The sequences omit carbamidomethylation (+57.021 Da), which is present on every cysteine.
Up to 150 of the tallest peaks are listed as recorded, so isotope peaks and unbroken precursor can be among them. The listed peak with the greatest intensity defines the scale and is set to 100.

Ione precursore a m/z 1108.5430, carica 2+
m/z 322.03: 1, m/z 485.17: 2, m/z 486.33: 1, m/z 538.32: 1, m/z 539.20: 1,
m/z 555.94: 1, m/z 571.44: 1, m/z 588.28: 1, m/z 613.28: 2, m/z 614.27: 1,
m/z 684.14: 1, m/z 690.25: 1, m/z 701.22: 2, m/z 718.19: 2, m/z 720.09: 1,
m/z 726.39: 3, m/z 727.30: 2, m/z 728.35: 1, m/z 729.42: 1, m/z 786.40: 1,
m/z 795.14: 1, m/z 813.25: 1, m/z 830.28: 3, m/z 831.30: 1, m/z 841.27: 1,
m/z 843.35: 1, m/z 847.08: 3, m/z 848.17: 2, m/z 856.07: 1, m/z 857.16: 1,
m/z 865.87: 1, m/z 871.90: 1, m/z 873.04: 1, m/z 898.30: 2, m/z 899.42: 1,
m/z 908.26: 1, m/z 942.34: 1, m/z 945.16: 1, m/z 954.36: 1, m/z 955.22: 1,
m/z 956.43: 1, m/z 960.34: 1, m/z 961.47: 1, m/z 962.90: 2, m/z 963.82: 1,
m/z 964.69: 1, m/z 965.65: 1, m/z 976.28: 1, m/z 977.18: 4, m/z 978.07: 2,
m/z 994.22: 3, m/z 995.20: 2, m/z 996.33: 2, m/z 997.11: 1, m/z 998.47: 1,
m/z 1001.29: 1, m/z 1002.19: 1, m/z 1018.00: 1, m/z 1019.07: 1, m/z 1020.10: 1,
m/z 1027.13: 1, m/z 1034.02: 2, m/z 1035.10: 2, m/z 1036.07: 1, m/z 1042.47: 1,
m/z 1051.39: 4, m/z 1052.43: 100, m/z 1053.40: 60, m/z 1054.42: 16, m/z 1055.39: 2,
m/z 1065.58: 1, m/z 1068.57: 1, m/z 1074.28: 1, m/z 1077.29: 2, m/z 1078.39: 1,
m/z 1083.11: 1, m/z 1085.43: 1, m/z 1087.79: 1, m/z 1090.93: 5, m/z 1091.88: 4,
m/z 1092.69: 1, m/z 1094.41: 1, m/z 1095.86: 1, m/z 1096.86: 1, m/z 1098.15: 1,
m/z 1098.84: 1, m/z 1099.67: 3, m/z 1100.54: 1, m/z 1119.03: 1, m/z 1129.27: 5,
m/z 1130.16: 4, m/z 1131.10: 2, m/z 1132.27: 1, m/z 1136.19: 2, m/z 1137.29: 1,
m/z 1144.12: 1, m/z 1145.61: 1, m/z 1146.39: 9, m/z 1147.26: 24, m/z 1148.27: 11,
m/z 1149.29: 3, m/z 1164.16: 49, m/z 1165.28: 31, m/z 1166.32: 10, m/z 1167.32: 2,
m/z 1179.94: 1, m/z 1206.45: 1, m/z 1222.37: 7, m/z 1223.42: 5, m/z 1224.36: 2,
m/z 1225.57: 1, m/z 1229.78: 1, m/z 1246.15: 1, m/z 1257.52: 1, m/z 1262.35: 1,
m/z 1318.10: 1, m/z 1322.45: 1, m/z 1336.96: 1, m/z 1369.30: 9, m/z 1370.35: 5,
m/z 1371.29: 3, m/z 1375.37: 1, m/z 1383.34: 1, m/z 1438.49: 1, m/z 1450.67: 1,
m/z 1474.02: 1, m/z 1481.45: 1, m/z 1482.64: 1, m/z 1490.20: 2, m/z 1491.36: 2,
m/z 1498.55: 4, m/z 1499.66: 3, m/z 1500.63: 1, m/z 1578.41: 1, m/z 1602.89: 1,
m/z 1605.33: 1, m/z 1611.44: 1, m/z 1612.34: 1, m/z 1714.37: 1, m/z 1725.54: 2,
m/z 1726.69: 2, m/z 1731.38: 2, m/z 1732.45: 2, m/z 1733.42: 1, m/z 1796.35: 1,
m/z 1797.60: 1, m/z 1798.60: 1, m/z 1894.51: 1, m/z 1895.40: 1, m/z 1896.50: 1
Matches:
1. YQQANLEFGIPGGDLQYFR: 99%
Elemental formula: C102H146N26O30
Calculated monoisotopic mass: 2215.0698 Da
Matched intensity: 63%
Protein: Outer membrane protein assembly factor BamA (bamA, A0A2N4TMG2)
Protein positions: 589-607
Precursor neutral mass: 2215.071 Da
Residues whose order the peaks leave open: Y1-Q2, Q3-L6, P11-D14, L15-Q16, Y17-R19
Ions assigned: y3 at 485.17; y5 at 726.39; y9 at 1052.43; y11 at 1222.37; y12 at 1369.30; y13 at 1498.55; y17^2 at 962.90; b6 at 718.19; b7 at 847.08; b8 at 994.22; b9 at 1051.39; b10 at 1164.16; b14 at 1490.20; b16 at 1731.38; y9-NH3 at 1035.10; b6-NH3 at 701.22; b7-NH3 at 830.28; b8-NH3 at 977.18; b10-H2O at 1146.39; b10-NH3 or y10-H2O at 1147.26; y3 13C at 486.33; y5 13C at 727.30; b7-NH3 13C at 831.30; b7 13C at 848.17; b8-NH3 13C at 978.07; b8 13C at 995.20; y9-NH3 13C at 1036.07; y9 13C at 1053.40; y11 13C at 1223.42; y12 13C at 1370.35; b14 13C at 1491.36; y13 13C at 1499.66; b16 13C at 1732.45

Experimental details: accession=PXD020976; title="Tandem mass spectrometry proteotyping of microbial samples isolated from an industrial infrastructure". The digest was prepared with trypsin. Instrument | LTQ Orbitrap. Expect fragment mass errors of up to 0.5 m/z.